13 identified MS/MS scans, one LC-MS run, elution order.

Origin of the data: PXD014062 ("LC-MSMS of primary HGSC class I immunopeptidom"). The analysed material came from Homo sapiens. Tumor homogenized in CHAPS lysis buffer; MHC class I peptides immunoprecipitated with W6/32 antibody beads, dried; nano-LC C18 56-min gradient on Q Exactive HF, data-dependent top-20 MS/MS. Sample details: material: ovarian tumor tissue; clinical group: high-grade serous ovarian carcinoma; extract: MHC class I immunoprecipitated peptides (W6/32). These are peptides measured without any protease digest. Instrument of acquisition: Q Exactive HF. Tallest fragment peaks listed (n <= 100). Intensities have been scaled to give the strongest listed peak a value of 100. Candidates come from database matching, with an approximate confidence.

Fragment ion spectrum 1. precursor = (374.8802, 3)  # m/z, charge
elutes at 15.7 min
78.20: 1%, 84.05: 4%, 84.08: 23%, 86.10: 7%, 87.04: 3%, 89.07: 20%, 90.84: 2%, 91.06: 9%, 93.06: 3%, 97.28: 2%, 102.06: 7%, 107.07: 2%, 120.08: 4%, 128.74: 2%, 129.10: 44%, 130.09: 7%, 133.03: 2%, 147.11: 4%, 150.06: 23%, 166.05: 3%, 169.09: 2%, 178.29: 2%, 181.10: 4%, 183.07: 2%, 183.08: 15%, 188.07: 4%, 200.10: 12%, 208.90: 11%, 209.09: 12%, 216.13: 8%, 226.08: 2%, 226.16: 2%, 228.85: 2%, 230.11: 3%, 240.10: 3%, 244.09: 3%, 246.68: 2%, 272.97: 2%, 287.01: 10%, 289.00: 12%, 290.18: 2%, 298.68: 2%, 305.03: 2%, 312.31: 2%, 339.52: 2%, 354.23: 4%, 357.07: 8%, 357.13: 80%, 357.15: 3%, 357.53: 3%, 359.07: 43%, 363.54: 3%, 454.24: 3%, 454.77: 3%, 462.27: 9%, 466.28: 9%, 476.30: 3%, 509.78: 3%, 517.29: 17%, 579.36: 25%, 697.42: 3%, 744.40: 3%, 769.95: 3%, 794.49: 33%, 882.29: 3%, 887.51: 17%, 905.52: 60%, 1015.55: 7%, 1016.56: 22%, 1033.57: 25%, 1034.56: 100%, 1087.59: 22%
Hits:
* AQESKIRYK (0.99)
Chemical formula: C49H83N15O15; Mass error: -0.5 ppm; Bond coverage: 6 of 8; Taxon: Homo sapiens
Ions assigned:
immonium E-18 84.05
immonium K-17 84.08
immonium L/I 86.10
immonium E 102.06
y1-18 129.10
y1-17 130.09
y1 147.11
b2-17 183.08
b2 200.10
internal SK 216.13
y4(2+) 290.18
y5(2+) 354.23
y7(2+) 462.27
y3 466.28
y8-18(2+) 517.29
y4 579.36
y6 794.49
y7-18 905.52
y8-17 1034.56

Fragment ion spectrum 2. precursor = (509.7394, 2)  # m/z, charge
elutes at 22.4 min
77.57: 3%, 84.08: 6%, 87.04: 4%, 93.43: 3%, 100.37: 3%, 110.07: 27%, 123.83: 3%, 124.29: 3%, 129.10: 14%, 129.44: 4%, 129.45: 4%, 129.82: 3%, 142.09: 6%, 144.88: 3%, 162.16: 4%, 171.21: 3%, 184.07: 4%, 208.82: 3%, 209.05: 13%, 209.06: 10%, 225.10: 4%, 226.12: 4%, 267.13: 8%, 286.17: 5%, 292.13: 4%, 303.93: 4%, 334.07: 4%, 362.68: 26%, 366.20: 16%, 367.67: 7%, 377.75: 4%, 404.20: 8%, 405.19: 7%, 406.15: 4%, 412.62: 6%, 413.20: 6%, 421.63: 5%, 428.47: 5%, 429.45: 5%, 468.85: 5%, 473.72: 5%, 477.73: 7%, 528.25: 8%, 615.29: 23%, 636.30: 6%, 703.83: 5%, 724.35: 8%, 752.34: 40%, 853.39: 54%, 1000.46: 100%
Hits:
* GRGGAESHTF (0.90)
Chemical formula: C42H63N15O15; Mass error: +1.4 ppm; Bond coverage: 4 of 9; Taxon: Homo sapiens
Ions assigned:
immonium H 110.07
y2 267.13
b8-18(2+) 367.67
y3 404.20
b6 528.25
b7 615.29
a8 724.35
b8 752.34
b9 853.39

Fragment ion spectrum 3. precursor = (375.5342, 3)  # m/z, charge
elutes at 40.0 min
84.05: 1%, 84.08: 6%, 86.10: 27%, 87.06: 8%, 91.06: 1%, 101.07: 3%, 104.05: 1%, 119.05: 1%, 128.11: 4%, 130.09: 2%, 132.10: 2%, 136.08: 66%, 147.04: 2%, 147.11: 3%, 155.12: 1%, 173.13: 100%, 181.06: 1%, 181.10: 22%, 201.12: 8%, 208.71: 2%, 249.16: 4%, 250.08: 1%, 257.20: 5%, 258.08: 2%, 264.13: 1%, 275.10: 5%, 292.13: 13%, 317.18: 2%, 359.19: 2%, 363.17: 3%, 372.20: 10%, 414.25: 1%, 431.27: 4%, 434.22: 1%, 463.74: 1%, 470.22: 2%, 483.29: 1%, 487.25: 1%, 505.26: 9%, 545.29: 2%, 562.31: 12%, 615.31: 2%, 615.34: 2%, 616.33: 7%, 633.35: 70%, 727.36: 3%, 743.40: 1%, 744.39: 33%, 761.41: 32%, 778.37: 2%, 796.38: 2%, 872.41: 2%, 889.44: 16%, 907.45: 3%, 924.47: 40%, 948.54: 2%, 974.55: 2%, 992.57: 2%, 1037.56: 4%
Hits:
* SLYQAMRQK (0.99)
Chemical formula: C48H81N15O14S; Mass error: -0.0 ppm; Bond coverage: 7 of 8; Taxon: Homo sapiens
Ions assigned:
immonium Q-17 84.05
immonium K-17 84.08
immonium L/I 86.10
immonium Q 101.07
immonium M 104.05
y1-17 130.09
immonium Y 136.08
y1 147.11
a2 173.13
b2 201.12
internal YQ-28 264.13
internal YQ 292.13
y5(2+) 317.18
internal AMR 359.19
internal YQA 363.17
y3-17 414.25
y3 431.27
internal QAMR 487.25
y4-17 545.29
y4 562.31
y5-17 616.33
y5 633.35
y6-17 744.39
y6 761.41
y7-17 907.45
y7 924.47
y8 1037.56

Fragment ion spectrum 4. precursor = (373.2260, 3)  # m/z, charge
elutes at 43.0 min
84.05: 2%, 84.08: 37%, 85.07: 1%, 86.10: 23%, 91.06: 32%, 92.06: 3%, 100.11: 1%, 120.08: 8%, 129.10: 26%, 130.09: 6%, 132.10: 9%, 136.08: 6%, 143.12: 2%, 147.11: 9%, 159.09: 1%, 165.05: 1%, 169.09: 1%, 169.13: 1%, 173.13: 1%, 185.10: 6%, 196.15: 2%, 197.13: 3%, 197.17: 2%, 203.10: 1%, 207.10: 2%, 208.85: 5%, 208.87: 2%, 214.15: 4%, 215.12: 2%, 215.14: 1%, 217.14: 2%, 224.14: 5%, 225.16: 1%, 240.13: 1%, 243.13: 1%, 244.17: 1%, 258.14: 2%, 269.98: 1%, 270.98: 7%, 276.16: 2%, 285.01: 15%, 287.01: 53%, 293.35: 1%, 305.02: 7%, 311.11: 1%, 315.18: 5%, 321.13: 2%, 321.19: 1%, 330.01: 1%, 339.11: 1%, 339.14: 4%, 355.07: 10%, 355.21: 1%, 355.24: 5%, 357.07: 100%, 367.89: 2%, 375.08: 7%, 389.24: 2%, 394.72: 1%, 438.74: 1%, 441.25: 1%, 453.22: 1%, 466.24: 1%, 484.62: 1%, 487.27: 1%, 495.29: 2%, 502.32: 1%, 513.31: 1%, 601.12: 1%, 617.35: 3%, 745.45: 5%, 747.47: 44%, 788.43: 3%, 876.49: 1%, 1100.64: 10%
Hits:
* KIMKDILEK (0.90)
Chemical formula: C50H92N12O14S; Mass error: -1.3 ppm; Bond coverage: 8 of 8; Taxon: Homo sapiens
Ions assigned:
immonium E-18 84.05
immonium K-17 84.08
immonium L/I 86.10
y1-18 129.10
y1-17 130.09
y1 147.11
b2-17 225.16
y2-18 258.14
y2 276.16
y3 389.24
y7(2+) 438.74
y8(2+) 495.29
y4 502.32
y5 617.35
y6 745.45
y7 876.49

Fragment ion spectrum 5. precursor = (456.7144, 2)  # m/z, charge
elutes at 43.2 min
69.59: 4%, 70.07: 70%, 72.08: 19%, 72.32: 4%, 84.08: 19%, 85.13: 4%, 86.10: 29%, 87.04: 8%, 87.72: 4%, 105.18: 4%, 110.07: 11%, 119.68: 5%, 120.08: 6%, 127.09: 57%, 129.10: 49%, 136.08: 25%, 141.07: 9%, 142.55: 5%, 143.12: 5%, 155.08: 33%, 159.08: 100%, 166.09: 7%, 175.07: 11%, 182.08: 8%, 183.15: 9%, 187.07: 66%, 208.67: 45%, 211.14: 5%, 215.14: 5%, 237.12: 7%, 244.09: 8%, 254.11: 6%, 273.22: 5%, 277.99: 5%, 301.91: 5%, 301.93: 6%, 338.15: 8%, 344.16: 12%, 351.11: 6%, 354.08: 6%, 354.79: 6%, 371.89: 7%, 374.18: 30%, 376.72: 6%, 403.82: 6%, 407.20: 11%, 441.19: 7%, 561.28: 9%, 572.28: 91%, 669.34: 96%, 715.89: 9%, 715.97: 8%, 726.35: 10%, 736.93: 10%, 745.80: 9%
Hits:
* DAGPPTHAF (0.99)
Chemical formula: C41H57N11O13; Mass error: +0.6 ppm; Bond coverage: 6 of 8
Ions assigned:
immonium P 70.07
immonium H 110.07
immonium F 120.08
internal GP-28 127.09
internal GP 155.08
a2 159.08
y1 166.09
b2 187.07
y2 237.12
b3 244.09
y3 374.18
internal PTHA 407.20
y5 572.28
y6 669.34
y7 726.35

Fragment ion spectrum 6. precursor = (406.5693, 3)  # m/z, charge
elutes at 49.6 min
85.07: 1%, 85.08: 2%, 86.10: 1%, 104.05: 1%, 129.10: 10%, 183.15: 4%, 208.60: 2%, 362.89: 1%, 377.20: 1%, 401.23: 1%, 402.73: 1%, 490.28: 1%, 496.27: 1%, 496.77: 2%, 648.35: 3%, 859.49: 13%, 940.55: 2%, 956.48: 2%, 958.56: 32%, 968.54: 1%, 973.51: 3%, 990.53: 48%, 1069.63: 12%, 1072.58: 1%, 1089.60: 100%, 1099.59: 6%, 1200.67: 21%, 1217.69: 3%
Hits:
* KVWRGTLARM (0.99)
Chemical formula: C54H92N18O12S; Mass error: -0.2 ppm; Bond coverage: 6 of 9; Taxon: Homo sapiens
Ions assigned:
immonium L/I 86.10
immonium M 104.05
y3 377.20
y7(2+) 402.73
y4 490.28
y6 648.35
y8-17 973.51
y8 990.53
y9-17 1072.58
y9 1089.60
prec 1217.69

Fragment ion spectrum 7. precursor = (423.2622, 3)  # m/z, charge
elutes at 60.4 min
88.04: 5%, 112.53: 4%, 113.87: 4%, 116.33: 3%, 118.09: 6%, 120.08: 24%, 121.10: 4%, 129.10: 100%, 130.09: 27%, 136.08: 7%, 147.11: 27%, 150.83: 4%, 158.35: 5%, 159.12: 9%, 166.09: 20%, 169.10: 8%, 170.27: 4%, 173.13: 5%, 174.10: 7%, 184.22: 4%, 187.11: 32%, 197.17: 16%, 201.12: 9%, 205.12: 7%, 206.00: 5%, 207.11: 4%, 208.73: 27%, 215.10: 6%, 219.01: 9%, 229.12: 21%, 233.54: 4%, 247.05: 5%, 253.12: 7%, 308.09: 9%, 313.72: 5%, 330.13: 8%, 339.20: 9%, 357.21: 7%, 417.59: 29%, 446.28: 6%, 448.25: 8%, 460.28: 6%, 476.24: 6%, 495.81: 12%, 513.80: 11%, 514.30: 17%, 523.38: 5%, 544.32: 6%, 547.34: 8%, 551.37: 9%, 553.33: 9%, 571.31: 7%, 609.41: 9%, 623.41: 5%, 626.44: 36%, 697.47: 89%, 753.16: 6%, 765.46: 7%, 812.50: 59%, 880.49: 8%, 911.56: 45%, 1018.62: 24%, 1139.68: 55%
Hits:
* KLDVDAPRLLK (0.99)
Chemical formula: C57H102N16O16; Mass error: -0.9 ppm; Bond coverage: 8 of 10; Taxon: Homo sapiens
Ions assigned:
immonium D 88.04
y1-18 129.10
y1-17 130.09
y1 147.11
internal AP 169.10
internal DV-28 187.11
internal LD-28 201.12
internal DV 215.10
internal LD 229.12
y5(2+) 313.72
internal DVD 330.13
b3-18 339.20
b3 357.21
prec-17(3+) 417.59
b8(2+) 448.25
y9(2+) 513.80
b5 571.31
y5-17 609.41
y5 626.44
y6 697.47
y7 812.50
y8 911.56
y10 1139.68

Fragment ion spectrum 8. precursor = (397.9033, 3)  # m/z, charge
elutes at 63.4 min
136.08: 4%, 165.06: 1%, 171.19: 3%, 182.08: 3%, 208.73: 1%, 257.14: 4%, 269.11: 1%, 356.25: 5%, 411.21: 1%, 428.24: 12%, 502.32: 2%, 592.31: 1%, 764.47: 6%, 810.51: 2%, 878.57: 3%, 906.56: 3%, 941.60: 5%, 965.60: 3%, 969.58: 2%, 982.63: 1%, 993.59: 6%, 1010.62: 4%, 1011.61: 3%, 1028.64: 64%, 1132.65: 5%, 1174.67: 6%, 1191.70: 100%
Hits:
* RRDLLRLSY (0.99)
Chemical formula: C52H90N18O14; Mass error: -0.3 ppm; Bond coverage: 4 of 8; Taxon: Homo sapiens
Ions assigned:
immonium Y 136.08
y1 182.08
y2 269.11
b3-17 411.21
b3 428.24
y6 764.47
b6 810.51
b7-17 906.56
a8 982.63
b8-17 993.59
b8 1010.62
prec 1191.70

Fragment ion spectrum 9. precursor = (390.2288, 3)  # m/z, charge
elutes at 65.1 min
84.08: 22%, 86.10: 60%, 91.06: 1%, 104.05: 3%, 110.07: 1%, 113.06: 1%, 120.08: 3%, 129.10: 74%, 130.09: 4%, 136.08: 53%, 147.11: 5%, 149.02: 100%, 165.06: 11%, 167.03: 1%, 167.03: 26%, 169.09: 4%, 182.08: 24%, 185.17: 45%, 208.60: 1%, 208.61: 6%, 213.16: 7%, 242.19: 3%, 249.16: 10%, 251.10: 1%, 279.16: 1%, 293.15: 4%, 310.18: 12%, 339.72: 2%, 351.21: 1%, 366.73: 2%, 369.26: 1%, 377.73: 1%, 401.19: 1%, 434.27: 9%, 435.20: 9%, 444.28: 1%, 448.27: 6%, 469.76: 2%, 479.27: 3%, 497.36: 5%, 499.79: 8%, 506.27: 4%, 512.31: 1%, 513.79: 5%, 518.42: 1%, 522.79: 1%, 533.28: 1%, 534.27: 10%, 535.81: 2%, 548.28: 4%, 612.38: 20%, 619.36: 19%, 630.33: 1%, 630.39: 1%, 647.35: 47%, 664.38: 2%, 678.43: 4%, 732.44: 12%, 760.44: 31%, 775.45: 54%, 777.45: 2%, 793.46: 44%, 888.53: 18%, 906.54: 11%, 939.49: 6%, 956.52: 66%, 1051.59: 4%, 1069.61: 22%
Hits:
* VLYDRVLKY (0.99)
Chemical formula: C56H89N13O14; Mass error: -0.5 ppm; Bond coverage: 7 of 8; Taxon: Homo sapiens
Ions assigned:
immonium K-17 84.08
immonium L/I 86.10
immonium Y 136.08
y1 182.08
a2 185.17
b2 213.16
internal LK 242.19
y2-17 293.15
y2 310.18
y5(2+) 339.72
internal RVL 369.26
internal YDR 435.20
y7-18(2+) 469.76
internal RVLK 497.36
internal YDRV 534.27
internal LYDR 548.28
a5 619.36
b5-17 630.33
b5 647.35
y5 678.43
y6-18 775.45
y6 793.46
y7-17 939.49
y7 956.52
y8-18 1051.59
y8 1069.61

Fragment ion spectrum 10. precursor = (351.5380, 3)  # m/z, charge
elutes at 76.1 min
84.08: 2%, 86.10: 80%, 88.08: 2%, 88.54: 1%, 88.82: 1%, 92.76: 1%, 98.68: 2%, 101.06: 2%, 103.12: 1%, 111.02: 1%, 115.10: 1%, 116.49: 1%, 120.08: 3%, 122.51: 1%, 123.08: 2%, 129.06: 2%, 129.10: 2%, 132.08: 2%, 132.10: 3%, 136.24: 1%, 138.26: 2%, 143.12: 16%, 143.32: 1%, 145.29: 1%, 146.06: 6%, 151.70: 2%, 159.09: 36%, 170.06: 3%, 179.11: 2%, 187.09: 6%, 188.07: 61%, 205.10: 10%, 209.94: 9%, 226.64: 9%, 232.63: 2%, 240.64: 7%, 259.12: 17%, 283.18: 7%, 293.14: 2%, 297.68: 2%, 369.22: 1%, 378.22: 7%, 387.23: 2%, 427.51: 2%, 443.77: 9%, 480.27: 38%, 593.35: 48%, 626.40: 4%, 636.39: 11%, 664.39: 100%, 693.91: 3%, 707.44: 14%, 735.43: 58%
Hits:
* VRSHLAALW (0.99)
Chemical formula: C49H77N15O11; Mass error: -0.5 ppm; Bond coverage: 5 of 8; Taxon: Homo sapiens
Ions assigned:
immonium L/I 86.10
immonium W 159.09
y1-18 187.09
y1 205.10
b4(2+) 240.64
b4 480.27
b5 593.35
a6 636.39
b6 664.39
a7 707.44
b7 735.43

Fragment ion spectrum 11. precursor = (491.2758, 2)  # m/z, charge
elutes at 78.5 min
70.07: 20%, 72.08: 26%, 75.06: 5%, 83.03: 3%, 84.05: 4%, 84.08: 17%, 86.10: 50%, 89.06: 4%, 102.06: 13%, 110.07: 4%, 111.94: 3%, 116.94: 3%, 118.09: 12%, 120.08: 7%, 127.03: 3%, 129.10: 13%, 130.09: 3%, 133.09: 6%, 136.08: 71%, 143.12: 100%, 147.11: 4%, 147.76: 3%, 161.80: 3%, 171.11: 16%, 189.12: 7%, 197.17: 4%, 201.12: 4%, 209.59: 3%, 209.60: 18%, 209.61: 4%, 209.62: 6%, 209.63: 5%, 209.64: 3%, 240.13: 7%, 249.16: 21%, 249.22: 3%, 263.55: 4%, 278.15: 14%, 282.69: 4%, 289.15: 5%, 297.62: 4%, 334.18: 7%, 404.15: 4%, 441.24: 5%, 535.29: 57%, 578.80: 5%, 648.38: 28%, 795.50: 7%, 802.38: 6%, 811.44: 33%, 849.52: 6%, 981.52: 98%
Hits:
* GIYIGSIMK (0.99)
Chemical formula: C45H76N10O12S; Mass error: +0.6 ppm; Bond coverage: 5 of 8
Ions assigned:
immonium K-17 84.08
immonium L/I 86.10
y1-18 129.10
y1-17 130.09
immonium Y 136.08
a2 143.12
y1 147.11
b2 171.11
internal SI 201.12
y2 278.15
b3 334.18
y5 535.29
y6 648.38
y7 811.44

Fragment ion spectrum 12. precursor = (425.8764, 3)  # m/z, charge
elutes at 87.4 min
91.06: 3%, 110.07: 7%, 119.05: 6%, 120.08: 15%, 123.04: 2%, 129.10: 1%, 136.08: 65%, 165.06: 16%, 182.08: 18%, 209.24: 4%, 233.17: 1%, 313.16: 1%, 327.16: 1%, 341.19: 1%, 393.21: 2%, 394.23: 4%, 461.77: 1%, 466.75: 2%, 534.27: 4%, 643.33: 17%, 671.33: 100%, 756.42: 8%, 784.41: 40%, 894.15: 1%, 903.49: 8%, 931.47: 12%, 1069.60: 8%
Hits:
* ERTFHIFYY (0.99)
Chemical formula: C63H82N14O15; Mass error: -0.8 ppm; Bond coverage: 5 of 8
Ions assigned:
immonium H 110.07
immonium F 120.08
immonium Y 136.08
y1 182.08
b5-18(2+) 327.16
b4 534.27
a5 643.33
b5 671.33
a6 756.42
b6 784.41
a7 903.49
b7 931.47

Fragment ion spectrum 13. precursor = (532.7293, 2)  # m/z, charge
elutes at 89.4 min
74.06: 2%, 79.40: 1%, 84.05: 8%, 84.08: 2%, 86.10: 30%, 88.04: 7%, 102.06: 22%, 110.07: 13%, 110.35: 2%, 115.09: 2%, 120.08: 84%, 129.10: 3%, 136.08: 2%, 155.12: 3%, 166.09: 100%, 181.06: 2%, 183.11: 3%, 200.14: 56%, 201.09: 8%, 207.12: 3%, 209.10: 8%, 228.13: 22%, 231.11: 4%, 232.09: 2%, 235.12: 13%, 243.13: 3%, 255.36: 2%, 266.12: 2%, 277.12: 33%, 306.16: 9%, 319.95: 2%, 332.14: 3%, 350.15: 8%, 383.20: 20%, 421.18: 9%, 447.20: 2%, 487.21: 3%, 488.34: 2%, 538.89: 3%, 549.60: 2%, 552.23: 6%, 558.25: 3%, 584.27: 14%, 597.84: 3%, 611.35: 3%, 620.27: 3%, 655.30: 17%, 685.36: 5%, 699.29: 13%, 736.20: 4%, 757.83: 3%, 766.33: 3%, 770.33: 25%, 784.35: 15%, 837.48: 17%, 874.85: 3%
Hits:
* DPHAMFAEF (0.99)
Chemical formula: C49H65N11O14S; Mass error: +0.7 ppm; Bond coverage: 6 of 8; Taxon: Homo sapiens
Ions assigned:
immonium E-18 84.05
a1 88.04
immonium E 102.06
immonium H 110.07
immonium F 120.08
y1 166.09
internal AE 201.09
internal PH-28 207.12
internal HA 209.10
internal PH 235.12
y2-18 277.12
internal PHA 306.16
b3-18 332.14
b3 350.15
b4 421.18
internal HAMF 487.21
b5 552.23
internal PHAMF 584.27
internal PHAMFA 655.30
b6 699.29
b7 770.33